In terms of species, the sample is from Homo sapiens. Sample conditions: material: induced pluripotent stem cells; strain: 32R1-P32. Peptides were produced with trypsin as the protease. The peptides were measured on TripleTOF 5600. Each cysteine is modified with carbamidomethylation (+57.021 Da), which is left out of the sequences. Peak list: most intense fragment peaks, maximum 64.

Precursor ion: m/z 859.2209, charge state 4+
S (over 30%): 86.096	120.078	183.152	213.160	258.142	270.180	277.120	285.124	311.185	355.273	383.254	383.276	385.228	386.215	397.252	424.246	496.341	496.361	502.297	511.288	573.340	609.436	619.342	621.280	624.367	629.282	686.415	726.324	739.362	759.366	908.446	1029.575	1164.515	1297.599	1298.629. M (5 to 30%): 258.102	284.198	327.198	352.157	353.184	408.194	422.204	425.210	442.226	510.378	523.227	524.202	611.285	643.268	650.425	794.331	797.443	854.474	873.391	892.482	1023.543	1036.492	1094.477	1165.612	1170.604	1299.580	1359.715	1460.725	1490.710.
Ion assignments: 502.30 is y4, 573.34 is y5, 686.42 is y6, 1029.58 is y9, 1460.73 is y13, 213.16 is b2, 270.18 is b3, 496.34 is b5, 609.44 is b6, 258.14 is y2-NH3, 797.44 is y7-NH3, 284.20 is internal GLI, 650.43 is internal PLVNLL, 86.10 is imm. L/I
Possible identities:
1) IVGLIIPANCVSPLVNLLSTSDQSQQLAVQQK - very likely
Modifications: only the fixed ones | Elemental formula: C150H257N41O48S | Calculated monoisotopic mass: 3432.8650 Da | Precursor mass error: -3.1 ppm | Cleavages seen: 9 of 31 | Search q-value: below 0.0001 | Protein match: Protein strawberry notch homolog 1 (SBNO1, A3KN83) | Order not fixed by the main ion series: I1-V2, P7-S19, T20-Q23, S24-Q26, V29-K32